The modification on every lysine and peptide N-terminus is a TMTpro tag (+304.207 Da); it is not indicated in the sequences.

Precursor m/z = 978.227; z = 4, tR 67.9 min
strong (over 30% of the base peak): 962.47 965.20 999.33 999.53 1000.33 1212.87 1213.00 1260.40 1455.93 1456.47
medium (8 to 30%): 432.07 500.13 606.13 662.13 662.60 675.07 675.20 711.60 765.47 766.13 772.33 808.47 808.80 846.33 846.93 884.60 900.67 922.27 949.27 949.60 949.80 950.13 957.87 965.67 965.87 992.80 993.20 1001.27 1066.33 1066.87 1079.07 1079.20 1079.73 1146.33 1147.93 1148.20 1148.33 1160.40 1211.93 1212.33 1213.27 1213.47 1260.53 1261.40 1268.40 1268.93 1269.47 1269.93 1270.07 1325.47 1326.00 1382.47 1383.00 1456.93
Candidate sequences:
- ADN(deam)NFN(deam)KEQQNAFYEILNM(ox)PNLNEEQR 30%
- ADN(deam)N(deam)FNKEQQNAFYEILNM(ox)PNLNEEQR 30%
- ADNN(deam)FN(deam)KEQQNAFYEILNM(ox)PNLNEEQR 10%
- ADN(deam)NFNKEQ(deam)QNAFYEILNM(ox)PNLNEEQR 5%
- none of these 25%
Peak annotations (top candidate):
432.07	y3+
500.13	y8++
606.13	b3+
675.07	y5+
772.33	b8++
808.47	y13++
900.67	b10++
993.20	b12++
999.33	y8+
1066.87	b13++
1146.33	y9+
1147.93	b14++
1212.87	b15++
1260.40	y10+
1269.47	b16++
1325.47	b17++
1383.00	b18++
1456.47	b19++

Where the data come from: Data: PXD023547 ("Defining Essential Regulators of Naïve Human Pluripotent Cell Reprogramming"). The analysed material came from Homo sapiens. Experimental condition: material: pluripotent stem cell chromatin; extract: anti-PCGF3+5 chromatin immunoprecipitation (RIME). The proteins were cleaved with trypsin. Run on Orbitrap Fusion Lumos, fragmented with CID. Low-resolution MS/MS; allow 0.5 m/z on fragment masses.